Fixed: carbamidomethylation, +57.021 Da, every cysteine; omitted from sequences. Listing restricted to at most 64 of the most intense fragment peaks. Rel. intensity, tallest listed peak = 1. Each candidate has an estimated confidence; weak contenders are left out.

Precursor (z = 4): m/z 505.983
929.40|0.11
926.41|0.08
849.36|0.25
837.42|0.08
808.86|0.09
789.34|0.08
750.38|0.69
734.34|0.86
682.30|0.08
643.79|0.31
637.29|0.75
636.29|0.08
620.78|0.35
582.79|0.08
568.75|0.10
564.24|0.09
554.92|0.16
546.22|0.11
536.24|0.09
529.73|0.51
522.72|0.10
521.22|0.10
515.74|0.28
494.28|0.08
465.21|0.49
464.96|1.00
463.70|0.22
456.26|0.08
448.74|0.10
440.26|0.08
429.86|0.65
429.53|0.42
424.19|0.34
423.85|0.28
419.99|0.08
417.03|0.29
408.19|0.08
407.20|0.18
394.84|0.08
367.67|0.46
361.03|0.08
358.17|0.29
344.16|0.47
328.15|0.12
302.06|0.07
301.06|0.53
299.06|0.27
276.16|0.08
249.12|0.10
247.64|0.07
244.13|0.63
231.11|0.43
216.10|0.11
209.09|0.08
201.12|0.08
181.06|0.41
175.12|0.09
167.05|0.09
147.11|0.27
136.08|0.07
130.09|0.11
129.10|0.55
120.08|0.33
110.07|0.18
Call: NKDERYDHLDPTEMEK selected as M+1 90%
Elemental formula: C84H130N24O32S
Calculated monoisotopic mass: 2018.9004 Da
Intensity explained: 42%
Bonds covered: 9 of 15
Species: Homo sapiens
Interpreted peaks:
110.07 imm H
129.10 y1-H2O
130.09 y1-NH3
136.08 imm Y
147.11 y1
276.16 y2
328.15 int(PTE)
358.17 b3
367.67 y6^2
407.20 y3
429.53 b10^3
429.86 b10^3 iso1
521.22 b8-NH3^2
529.73 b8^2
536.24 y4
554.92 y13^3
564.24 int(DERY)
637.29 y5
643.79 b10^2
734.34 y6
789.34 b6-NH3
849.36 y7

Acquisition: Organism of origin: Homo sapiens. Cleavage enzyme: trypsin. Fragmentation technique: HCD.